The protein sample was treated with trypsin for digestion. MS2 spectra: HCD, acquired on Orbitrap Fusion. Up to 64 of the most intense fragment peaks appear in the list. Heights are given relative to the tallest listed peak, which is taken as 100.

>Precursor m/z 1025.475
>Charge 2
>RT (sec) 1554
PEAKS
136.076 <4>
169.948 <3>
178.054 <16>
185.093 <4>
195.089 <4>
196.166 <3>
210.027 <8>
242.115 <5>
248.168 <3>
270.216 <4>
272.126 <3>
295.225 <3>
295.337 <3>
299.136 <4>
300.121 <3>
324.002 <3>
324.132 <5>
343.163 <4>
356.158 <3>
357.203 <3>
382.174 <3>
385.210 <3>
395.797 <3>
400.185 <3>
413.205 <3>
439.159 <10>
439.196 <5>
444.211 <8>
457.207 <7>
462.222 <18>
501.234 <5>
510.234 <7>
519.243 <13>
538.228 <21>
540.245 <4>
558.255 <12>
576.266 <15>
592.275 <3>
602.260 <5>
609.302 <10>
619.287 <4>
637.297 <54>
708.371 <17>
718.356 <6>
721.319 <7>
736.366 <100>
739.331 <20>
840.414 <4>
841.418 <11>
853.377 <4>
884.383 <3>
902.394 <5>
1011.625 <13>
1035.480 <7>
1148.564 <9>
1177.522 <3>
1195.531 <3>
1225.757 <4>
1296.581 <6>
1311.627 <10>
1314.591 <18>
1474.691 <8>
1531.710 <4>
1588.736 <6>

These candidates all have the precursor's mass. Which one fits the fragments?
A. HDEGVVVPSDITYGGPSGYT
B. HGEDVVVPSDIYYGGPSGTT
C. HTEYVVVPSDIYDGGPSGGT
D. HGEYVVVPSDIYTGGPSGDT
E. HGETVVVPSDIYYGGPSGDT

Pick B, HGEDVVVPSDIYYGGPSGTT. Matching the b and y ions to the spectrum gives 8 for A, 18 for B, 0 for C, 2 for D and 2 for E.

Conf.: 0.99
Explained peaks:
* 462.222 = y(5)
* 519.243 = y(6)
* 576.266 = y(7)
* 739.331 = y(8)
* 902.394 = y(9)
* 1314.591 = y(13)
* 195.089 = b(2)
* 324.132 = b(3)
* 439.159 = b(4)
* 538.228 = b(5)
* 637.297 = b(6)
* 736.366 = b(7)
* 1035.480 = b(10)
* 1148.564 = b(11)
* 1311.627 = b(12)
* 1474.691 = b(13)
* 1531.710 = b(14)
* 1588.736 = b(15)
* 444.211 = y(5)-H2O
* 501.234 = y(6)-H2O
* 558.255 = y(7)-H2O
* 721.319 = y(8)-H2O
* 884.383 = y(9)-H2O
* 1296.581 = y(13)-H2O
* 619.287 = b(6)-H2O
* 718.356 = b(7)-H2O
* 510.234 = a(5)
* 609.302 = a(6)
* 708.371 = a(7)
* 185.093 = internal-PS
* 242.115 = internal-GPS
* 299.136 = internal-GGPS
* 300.121 = internal-PSD
* 343.163 = internal-PSGT
* 413.205 = internal-PSDI
* 136.076 = immonium Y